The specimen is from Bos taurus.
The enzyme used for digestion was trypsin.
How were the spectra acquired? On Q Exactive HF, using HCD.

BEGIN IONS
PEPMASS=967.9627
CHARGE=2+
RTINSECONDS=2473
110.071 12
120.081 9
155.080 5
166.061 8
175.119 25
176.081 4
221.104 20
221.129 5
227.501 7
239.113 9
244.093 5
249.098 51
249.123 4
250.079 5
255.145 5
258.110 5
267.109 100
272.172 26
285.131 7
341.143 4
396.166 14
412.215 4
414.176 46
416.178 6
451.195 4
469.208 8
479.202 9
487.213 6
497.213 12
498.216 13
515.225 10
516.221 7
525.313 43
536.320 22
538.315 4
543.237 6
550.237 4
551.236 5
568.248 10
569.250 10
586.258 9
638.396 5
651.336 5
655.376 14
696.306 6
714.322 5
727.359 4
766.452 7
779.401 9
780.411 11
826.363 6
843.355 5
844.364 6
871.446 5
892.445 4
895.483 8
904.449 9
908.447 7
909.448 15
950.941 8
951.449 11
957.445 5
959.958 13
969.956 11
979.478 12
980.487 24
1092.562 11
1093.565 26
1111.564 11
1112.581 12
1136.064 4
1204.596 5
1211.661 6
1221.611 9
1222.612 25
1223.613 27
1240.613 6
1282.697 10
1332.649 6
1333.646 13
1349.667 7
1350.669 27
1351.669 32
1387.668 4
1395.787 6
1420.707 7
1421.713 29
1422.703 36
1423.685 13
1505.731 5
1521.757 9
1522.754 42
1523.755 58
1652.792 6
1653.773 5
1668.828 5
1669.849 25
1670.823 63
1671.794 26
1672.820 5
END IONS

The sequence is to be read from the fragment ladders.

The neutral mass calculated from the precursor m/z 967.9627 and charge 2+ is 1933.911 Da.

Take water plus a proton (19.018) as the start and read the y series from the C-terminus:
y1 175.119: +156.101 = R
y ion 536.320: +361.201 = a stretch that the mass alone does not identify
y ion 651.336: +115.016 = D
y ion 779.401: +128.065 = Q
y ion 908.447: +129.046 = E
y ion 979.478: +71.031 = A
y ion 1092.562: +113.084 = L/I
y ion 1221.611: +129.049 = E
y ion 1349.667: +128.056 = Q
y ion 1420.707: +71.040 = A
y ion 1521.757: +101.050 = T
y ion 1668.828: +147.071 = F
Spacing between the final y ion and MH+: 266.09 = maybe E + H; order not shown

b-ion ladder, read starting at the N-terminus, from a single proton (1.007):
b2 267.109: +266.102 = maybe E + H; order not shown
b3 414.176: +147.067 = F
b4 515.225: +101.049 = T
b5 586.258: +71.033 = A
b6 714.322: +128.064 = Q
b7 843.355: +129.033 = E

These singly charged ions give only part of the sequence: [266.102 Da]FTAQELAEQD[361.201 Da]R. Read L as L or I.

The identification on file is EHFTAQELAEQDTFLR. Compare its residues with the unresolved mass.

EH accounts for the 266.102 gap (calc. 266.102).
TFL accounts for the 361.201 gap (calc. 361.200).
The whole peptide comes to 1933.917 Da, against 1933.911 measured.

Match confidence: 99%
Fragment matches: {"175.119": "y1 +R", "536.320": "y4 +TFL", "651.336": "y5 +D", "779.401": "y6 +Q", "908.447": "y7 +E", "979.478": "y8 +A", "1092.562": "y9 +L", "1221.611": "y10 +E", "1349.667": "y11 +Q", "1420.707": "y12 +A", "1521.757": "y13 +T", "1668.828": "y14 +F", "267.109": "b2 +EH", "414.176": "b3 +F", "515.225": "b4 +T", "586.258": "b5 +A", "714.322": "b6 +Q", "843.355": "b7 +E", "1204.596": "y10-NH3", "1332.649": "y11-NH3", "249.098": "b2-H2O", "396.166": "b3-H2O", "497.213": "b4-H2O", "568.248": "b5-H2O", "696.306": "b6-H2O", "239.113": "a2", "110.071": "imm. H", "120.081": "imm. F"}